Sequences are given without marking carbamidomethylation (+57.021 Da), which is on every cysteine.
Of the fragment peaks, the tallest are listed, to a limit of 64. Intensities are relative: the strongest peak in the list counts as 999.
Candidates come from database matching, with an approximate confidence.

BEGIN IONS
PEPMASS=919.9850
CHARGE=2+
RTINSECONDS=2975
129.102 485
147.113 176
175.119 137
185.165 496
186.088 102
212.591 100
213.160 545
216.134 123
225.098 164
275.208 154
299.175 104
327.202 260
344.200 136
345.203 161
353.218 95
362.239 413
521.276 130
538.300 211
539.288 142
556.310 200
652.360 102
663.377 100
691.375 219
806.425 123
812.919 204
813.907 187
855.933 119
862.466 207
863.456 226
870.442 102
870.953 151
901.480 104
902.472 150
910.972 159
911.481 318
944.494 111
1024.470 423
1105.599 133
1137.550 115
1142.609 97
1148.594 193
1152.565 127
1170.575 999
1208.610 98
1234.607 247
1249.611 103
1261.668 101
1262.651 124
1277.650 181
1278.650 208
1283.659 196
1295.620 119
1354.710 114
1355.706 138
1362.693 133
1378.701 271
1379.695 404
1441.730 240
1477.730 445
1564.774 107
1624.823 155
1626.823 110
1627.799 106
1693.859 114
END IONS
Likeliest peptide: VLNASAIPEGQFIDSKK + a sodium ion in place of a proton (+21.982 Da) (site open)
Match probability: 0.90
Measured neutral mass: 1837.955 Da
Peak assignments:
m/z 147.113: y1
m/z 275.208: y2
m/z 362.239: y3
m/z 1170.575: y10
m/z 1283.659: y11
m/z 1441.730: y13
m/z 1626.823: y15
m/z 813.907: y15++
m/z 870.442: y16++
m/z 213.160: b2
m/z 327.202: b3
m/z 556.310: b6
m/z 1249.611: b12
m/z 1362.693: b13
m/z 1477.730: b14
m/z 1564.774: b15
m/z 129.102: y1-H2O
m/z 1152.565: y10-H2O
m/z 538.300: b6-H2O
m/z 652.360: b7-NH3
m/z 185.165: a2
m/z 910.972: p-H2O++
m/z 186.088: internal NA
m/z 216.134: internal SK
m/z 911.481: p-H2O++ isotope

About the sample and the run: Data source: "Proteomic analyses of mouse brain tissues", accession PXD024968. The sample was sourced from Mus musculus. The peptides result from digestion with trypsin. Peptides were fragmented with HCD and the spectra were recorded on Q Exactive HF.